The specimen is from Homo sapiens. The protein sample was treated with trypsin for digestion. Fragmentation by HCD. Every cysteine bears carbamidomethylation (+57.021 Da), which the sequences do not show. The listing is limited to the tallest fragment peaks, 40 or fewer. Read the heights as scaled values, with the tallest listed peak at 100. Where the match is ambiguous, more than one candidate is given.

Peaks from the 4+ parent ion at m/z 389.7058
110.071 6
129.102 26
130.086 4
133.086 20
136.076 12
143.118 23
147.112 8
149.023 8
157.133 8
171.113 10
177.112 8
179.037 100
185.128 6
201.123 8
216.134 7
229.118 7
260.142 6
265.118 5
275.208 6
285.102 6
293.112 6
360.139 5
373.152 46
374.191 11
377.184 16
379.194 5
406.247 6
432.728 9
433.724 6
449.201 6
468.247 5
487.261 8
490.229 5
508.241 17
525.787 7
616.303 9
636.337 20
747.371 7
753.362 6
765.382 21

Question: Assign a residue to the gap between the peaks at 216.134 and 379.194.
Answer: The gap comes to 163.060. The residue that fits is tyrosine (Y), residue mass 163.063.

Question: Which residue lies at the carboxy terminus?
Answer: Lysine, K.

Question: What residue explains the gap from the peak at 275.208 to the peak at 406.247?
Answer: Measured gap 131.039 versus residue mass 131.040: a match to methionine (M).

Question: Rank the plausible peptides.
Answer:
1. SKYEIAVETEMKK (near certain, 99%)

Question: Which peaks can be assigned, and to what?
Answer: 129.102 -> y1-H2O | 765.382 -> y6 | 636.337 -> y5 | 508.241 -> b4 | 136.076 -> Y immonium | 374.191 -> y6-H2O^2 | 432.728 -> y7^2 | 147.112 -> y1 | 747.371 -> y6-H2O | 216.134 -> b2 | 275.208 -> y2 | 406.247 -> y3 | 379.194 -> b3 | 468.247 -> y8^2 | 490.229 -> b4-H2O | 360.139 -> int. ETE | 130.086 -> y1-NH3

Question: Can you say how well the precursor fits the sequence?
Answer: The error is -1.4 ppm relative to the theoretical m/z of 389.7064.